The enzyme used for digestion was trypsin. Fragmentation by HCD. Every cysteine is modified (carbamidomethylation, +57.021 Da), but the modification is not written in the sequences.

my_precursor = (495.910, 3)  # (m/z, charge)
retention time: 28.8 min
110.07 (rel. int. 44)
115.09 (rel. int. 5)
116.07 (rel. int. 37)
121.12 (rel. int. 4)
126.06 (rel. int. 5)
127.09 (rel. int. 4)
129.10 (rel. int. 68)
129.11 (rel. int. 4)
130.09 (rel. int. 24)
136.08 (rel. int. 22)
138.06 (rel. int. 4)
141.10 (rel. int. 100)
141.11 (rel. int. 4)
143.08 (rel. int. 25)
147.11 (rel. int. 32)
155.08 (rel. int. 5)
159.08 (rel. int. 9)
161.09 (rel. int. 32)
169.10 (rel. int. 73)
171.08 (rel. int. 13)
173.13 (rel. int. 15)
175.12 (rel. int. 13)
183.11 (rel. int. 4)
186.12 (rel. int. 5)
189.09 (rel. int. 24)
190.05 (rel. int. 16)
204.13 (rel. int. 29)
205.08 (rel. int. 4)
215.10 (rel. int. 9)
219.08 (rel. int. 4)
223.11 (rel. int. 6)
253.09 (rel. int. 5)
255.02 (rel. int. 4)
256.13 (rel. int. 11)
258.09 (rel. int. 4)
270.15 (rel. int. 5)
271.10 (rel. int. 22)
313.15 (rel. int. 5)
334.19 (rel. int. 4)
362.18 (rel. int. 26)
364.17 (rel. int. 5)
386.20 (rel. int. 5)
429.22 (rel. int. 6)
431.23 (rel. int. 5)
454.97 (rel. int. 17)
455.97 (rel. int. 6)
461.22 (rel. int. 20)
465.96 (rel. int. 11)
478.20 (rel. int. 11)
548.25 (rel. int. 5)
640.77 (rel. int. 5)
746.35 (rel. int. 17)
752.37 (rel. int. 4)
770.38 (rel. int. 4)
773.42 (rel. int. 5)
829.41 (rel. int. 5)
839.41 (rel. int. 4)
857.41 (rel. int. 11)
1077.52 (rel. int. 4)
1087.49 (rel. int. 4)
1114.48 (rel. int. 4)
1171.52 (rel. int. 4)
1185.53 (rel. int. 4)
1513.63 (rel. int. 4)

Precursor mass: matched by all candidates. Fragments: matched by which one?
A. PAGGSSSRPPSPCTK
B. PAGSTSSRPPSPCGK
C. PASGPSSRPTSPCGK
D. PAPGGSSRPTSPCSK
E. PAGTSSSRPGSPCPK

Answer: C, PASGPSSRPTSPCGK.

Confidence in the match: 0.99
What each peak is: 141.10 a2, 169.10 b2, 129.10 y1-18, 147.11 y1, 204.13 y2, 130.09 y1-17, 461.22 y4, 746.35 y7, 256.13 b3, 548.25 y5, 313.15 b4, 186.12 y2-18, 364.17 y3